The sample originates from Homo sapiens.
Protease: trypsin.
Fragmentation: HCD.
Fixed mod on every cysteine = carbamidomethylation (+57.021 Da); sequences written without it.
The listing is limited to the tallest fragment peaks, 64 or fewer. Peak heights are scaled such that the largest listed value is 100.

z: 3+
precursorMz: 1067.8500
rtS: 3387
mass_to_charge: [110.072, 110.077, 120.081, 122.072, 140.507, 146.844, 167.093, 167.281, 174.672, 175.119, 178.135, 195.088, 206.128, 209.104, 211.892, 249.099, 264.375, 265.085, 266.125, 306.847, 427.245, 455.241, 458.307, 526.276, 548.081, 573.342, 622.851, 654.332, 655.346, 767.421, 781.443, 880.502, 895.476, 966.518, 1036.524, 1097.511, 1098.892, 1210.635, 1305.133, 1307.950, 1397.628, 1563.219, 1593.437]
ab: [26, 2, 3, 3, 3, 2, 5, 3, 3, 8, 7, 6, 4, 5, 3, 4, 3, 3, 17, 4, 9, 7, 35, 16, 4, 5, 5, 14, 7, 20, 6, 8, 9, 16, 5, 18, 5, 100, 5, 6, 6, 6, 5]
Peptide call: LFGHAQLIQSDDDIGDHQ[Deamidated]PFANAHDVLAR, about even or LFGHAQLIQ[Deamidated]SDDDIGDHQPFANAHDVLAR, less likely or LFGHAQLIQSDDDIGDHQPFANAHDVLAR selected as M+1, less likely
Source protein: Transmembrane protein 9B (TMEM9B, Q9NQ34)
Location: 133-161
Protein's organism: Homo sapiens
Observed mass: 3200.528 Da
Annotated peaks (first sequence): 110.072: imm. H, 120.081: imm. F, 167.093: GH-CO internal, 175.119: y1, 195.088: GH internal, 209.104: HA internal, 266.125: GHA internal, 427.245: a4, 455.241: b4, 458.307: y4, 526.276: b5, 573.342: y5, 654.332: b6, 767.421: b7, 781.443: y7, 880.502: b8, 895.476: y8, 966.518: y9, 1097.511: y20++, 1210.635: b11